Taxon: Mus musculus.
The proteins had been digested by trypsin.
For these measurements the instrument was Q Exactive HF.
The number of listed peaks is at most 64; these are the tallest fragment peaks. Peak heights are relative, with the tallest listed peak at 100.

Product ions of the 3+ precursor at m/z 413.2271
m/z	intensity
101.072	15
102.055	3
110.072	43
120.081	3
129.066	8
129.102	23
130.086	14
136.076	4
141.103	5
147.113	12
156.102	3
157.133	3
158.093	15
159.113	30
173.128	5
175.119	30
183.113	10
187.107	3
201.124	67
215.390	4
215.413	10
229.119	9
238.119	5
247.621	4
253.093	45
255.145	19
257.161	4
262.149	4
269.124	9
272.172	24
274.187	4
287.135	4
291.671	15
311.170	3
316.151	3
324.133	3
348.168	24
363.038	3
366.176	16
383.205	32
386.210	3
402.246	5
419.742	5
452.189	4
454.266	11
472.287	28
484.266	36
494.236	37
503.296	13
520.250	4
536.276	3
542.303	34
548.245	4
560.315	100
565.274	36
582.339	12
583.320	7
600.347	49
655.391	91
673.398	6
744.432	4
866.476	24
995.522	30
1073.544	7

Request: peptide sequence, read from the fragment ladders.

Converting the precursor at m/z 413.2271 (3+) to neutral mass gives 1236.659 Da.

The y ladder begins at 19.018 (water plus a proton) and is read from the C-terminus:
y1 175.119: +156.101 = R
y2 274.187: +99.068 = V
y3 402.246: +128.059 = Q
y4 503.296: +101.050 = T
y5 560.315: +57.019 = G
y6 673.398: +113.083 = L/I
y7 744.432: +71.034 = A
What is left from the last y ion to MH+: 493.23 = an open gap

b series from the N-terminal end, starting value H+ (1.007):
b2 253.093: +252.086 = possibly D + H
b3 366.176: +113.083 = L/I
b4 494.236: +128.060 = Q
b5 565.274: +71.038 = A

Combined: [252.086]LQALGTQVR. These steps give only the mass of each gap. I and L are not distinguished.

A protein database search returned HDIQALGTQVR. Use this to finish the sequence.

HD weighs 252.086, for the gap of 252.086.
Peptide mass: 1236.657 Da (calculated).

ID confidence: 0.99
Peak annotations:
  175.119 y1
  274.187 y2
  402.246 y3
  503.296 y4
  560.315 y5
  673.398 y6
  744.432 y7
  253.093 b2
  366.176 b3
  494.236 b4
  247.621 b4++
  565.274 b5
  158.093 y1-NH3
  257.161 y2-NH3
  542.303 y5-H2O
  655.391 y6-H2O
  348.168 b3-H2O
  548.245 b5-NH3
  201.124 internal-DI-CO
  229.119 internal-DI
  269.124 internal-GTQ-H2O
  287.135 internal-GTQ
  101.072 immonium Q
  110.072 immonium H